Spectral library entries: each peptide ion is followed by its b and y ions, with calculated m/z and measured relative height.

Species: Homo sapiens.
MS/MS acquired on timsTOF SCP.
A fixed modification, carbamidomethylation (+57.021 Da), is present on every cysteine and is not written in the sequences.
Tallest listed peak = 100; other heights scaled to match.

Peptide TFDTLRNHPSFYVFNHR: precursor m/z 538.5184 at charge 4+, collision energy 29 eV
287.148 (100) <y(4)(2+)> / 312.178 (77) <y(2)> / 426.221 (83) <y(3)> / 491.748 (81) <y(7)(2+)> / 493.246 (58) <b(8)(2+)>
535.264 (53) <y(8)(2+)> / 573.289 (99) <y(4)> / 583.791 (48) <y(9)(2+)> / 585.289 (73) <b(10)(2+)> / 652.320 (77) <y(10)(2+)>
658.823 (90) <b(11)(2+)> / 672.358 (65) <y(5)> / 734.383 (45) <b(6)> / 740.354 (80) <b(12)(2+)> / 789.889 (82) <b(13)(2+)>
835.421 (31) <y(6)> / 848.426 (41) <b(7)> / 982.489 (45) <y(7)> / 985.485 (48) <b(8)> / 1166.574 (14) <y(9)>
1303.633 (56) <y(10)>

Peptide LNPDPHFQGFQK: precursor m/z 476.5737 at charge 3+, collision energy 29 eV
422.240 (41) <y(3)> / 446.227 (45) <y(7)(2+)> / 479.261 (43) <y(4)> / 494.754 (55) <y(8)(2+)> / 600.793 (100) <y(10)(2+)>
607.320 (29) <y(5)> / 657.815 (35) <y(11)(2+)> / 754.388 (15) <y(6)> / 891.447 (17) <y(7)> / 988.500 (12) <y(8)>
1103.527 (21) <y(9)>

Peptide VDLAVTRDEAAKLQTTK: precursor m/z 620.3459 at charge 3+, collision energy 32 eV
328.187 (92) <b(3)> / 349.208 (34) <y(3)> / 399.224 (49) <b(4)> / 430.764 (100) <y(8)(2+)> / 477.267 (23) <y(4)>
590.351 (38) <y(5)> / 630.849 (66) <y(11)(2+)> / 681.373 (67) <y(12)(2+)> / 730.907 (73) <y(13)(2+)> / 766.426 (52) <y(14)(2+)>
822.968 (63) <y(15)(2+)> / 860.520 (38) <y(8)> / 880.481 (99) <y(16)(2+)> / 989.563 (34) <y(9)>